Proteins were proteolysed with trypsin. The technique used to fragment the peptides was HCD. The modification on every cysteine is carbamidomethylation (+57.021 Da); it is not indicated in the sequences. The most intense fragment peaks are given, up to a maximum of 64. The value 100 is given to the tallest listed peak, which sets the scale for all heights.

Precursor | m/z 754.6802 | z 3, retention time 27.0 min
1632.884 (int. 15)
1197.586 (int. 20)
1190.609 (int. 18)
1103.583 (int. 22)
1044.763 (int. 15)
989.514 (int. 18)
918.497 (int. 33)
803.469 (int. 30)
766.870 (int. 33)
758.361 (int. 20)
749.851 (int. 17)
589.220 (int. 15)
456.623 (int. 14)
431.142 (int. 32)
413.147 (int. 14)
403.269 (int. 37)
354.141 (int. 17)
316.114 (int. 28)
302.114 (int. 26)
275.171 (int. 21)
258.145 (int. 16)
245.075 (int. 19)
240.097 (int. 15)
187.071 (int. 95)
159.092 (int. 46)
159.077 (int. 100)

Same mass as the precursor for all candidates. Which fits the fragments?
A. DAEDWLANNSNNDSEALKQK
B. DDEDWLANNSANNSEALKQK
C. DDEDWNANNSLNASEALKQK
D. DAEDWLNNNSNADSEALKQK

Choice D, DAEDWLNNNSNADSEALKQK. Totals of matched b and y ions: 8 for A, 3 for B, 3 for C and 11 for D.

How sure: 0.99
Peaks accounted for: 159.077 -> a2 | 159.092 -> imm W | 187.071 -> b2 | 258.145 -> y2-NH3 | 275.171 -> y2 | 302.114 -> int(DW) | 316.114 -> b3 | 403.269 -> y3 | 431.142 -> b4 | 758.361 -> y14-NH3^2 | 766.870 -> y14^2 | 803.469 -> y7 | 918.497 -> y8 | 989.514 -> y9 | 1103.583 -> y10 | 1190.609 -> y11